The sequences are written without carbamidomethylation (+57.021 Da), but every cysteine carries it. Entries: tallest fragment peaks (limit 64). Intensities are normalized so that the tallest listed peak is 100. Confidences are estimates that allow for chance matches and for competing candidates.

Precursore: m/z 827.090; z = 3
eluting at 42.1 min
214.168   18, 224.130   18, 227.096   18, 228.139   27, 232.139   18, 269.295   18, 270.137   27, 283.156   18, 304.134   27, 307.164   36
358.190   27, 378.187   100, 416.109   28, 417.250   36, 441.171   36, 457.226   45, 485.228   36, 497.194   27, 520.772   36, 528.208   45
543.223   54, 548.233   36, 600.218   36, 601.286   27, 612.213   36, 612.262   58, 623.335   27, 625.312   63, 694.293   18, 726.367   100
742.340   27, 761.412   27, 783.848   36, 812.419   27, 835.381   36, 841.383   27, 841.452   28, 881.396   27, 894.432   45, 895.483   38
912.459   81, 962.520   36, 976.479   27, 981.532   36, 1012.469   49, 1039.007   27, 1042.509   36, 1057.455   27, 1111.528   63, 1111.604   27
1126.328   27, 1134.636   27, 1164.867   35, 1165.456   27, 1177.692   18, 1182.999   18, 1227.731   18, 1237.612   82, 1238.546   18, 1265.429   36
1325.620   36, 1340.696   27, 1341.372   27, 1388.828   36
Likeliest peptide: QEQAGVIDAELTIVLSSISM[Oxidation]ACK (0.90)
Modified residues: oxidation on M20; Explained intensity: 34%; Bond coverage: 8 of 22; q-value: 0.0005; Source protein: fructose-bisphosphatase (COLO4_14651, A0A1R3JRM5); Position in protein: 72-94; Organism: Corchorus olitorius; Measured neutral mass: 2478.248 Da; Order not shown by the fragments: Q1-E2, Q3-I7, E10-I13, L15-I18, S19-M20, A21-K23
Assigned peaks: b7 at 726.367, y3 at 378.187, b12-18 at 1237.612, b9 at 912.459, y10 at 1111.528, y5 at 612.262, y9 at 1012.469, b9-18 at 894.432, y21^2+ at 1111.604, internal AGV at 228.139, b5-17 at 497.194, b8 at 841.383, y8-18 at 881.396, y20-17^2+ at 1039.007, b12-17 at 1238.546

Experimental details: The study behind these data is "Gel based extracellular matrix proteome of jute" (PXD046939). Sample species: Corchorus olitorius. The study builds a reference extracellular matrix (cell wall) proteome of jute seedlings, the stem-rot-susceptible cultivar O-4. The ECM fraction was purified by mechanical disruption and CaCl2 extraction, checked for purity against crude extract and supernatants on 1-D gels, and gel bands of the enriched fraction were identified by LC-MS/MS in three biological replicates. The sample: strain: O-4; material: seedling. The sample was digested using trypsin. Measurements were performed with TripleTOF 6600 as the instrument.